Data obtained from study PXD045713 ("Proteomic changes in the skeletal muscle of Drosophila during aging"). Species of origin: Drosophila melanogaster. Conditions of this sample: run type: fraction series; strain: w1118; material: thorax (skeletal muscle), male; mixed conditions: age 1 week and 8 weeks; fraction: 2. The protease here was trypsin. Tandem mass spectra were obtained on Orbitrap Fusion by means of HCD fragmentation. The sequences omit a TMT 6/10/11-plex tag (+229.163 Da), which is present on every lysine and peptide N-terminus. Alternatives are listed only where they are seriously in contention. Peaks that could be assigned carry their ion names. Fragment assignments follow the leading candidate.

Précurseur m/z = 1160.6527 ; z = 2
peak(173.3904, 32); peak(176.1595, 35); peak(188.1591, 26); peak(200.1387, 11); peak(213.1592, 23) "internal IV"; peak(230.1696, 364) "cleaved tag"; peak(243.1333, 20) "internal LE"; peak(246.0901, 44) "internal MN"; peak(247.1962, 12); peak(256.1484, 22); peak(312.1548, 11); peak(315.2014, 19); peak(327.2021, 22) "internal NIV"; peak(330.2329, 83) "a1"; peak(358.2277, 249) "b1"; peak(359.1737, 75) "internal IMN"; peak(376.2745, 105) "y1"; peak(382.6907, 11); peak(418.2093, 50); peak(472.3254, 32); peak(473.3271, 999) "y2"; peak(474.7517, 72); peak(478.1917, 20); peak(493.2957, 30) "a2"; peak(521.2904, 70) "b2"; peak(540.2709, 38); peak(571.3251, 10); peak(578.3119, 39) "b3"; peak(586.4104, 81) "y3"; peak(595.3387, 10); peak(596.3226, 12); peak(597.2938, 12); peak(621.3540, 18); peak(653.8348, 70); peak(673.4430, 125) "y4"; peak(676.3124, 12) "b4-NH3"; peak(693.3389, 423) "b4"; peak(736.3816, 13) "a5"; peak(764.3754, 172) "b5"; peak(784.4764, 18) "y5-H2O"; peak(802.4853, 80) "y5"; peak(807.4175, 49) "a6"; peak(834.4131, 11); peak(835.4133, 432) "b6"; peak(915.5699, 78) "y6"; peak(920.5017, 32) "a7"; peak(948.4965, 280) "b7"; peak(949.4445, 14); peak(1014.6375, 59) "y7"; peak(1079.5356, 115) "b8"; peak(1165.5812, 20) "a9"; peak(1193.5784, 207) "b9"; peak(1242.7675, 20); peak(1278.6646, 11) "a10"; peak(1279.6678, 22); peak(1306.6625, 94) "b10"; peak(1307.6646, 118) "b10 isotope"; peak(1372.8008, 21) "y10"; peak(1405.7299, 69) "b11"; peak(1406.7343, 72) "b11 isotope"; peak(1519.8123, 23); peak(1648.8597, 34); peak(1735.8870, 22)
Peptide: QYGDAAIMNIVLESLPK (0.99)
Formula: C99[13C]8H176N22[15N]2O30S | Theoretical neutral mass: 2319.2914 Da | Bond coverage: 16 of 16 | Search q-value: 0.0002 | Species: Drosophila melanogaster | Order taken from the database: none